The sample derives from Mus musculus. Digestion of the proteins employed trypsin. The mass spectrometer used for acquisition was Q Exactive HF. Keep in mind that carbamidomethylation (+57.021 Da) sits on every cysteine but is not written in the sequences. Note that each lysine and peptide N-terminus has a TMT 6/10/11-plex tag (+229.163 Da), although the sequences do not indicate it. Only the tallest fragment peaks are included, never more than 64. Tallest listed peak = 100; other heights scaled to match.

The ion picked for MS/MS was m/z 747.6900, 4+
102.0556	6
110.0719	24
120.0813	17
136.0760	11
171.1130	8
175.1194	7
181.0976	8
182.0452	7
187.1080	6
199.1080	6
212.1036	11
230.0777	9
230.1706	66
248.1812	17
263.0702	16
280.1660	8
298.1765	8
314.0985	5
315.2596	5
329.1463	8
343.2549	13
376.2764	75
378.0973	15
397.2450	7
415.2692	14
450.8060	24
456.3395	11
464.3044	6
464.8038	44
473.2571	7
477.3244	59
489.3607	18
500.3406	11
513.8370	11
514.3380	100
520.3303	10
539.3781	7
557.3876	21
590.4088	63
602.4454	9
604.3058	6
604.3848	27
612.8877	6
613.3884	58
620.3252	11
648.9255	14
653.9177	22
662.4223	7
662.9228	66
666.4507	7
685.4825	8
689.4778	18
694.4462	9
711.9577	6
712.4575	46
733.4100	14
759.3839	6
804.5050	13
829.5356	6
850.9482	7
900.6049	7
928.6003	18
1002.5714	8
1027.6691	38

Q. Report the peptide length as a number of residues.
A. 22 residues.

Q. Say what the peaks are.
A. 171.1130 (int(VA)) | 181.0976 (int(PT-H2O)) | 199.1080 (int(PT)) | 230.0777 (int(GGD)) | 230.1706 (tag ion) | 263.0702 (int(DM(+15.99))) | 280.1660 (int(VPT-H2O)) | 298.1765 (int(VPT)) | 329.1463 (int(VGGD)) | 376.2764 (y1) | 378.0973 (int(DM(+15.99)D)) | 397.2450 (int(VVPT)) | 415.2692 (b3++) | 464.8038 (b4++) | 477.3244 (y2) | 514.3380 (b5++) | 590.4088 (y3) | 604.3848 (b7-H2O++) | 613.3884 (b7++) | 653.9177 (b8-H2O++) | 662.9228 (b8++) | 689.4778 (y4) | 712.4575 (b9++) | 804.5050 (y5) | 829.5356 (b3) | 900.6049 (a4) | 928.6003 (b4) | 1002.5714 (y7-CH4SO) | 1027.6691 (b5)

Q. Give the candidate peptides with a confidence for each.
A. KQNVVPTVVAVGGDVDM(+15.99)DVLTK, 90%

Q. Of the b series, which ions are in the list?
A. b3, b4, b5, b7, b8 and b9.

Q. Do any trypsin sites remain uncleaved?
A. 1, after K1.

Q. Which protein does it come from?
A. Collagen alpha-2(VI) chain (Col6a2, Q02788), residues 981 to 1002.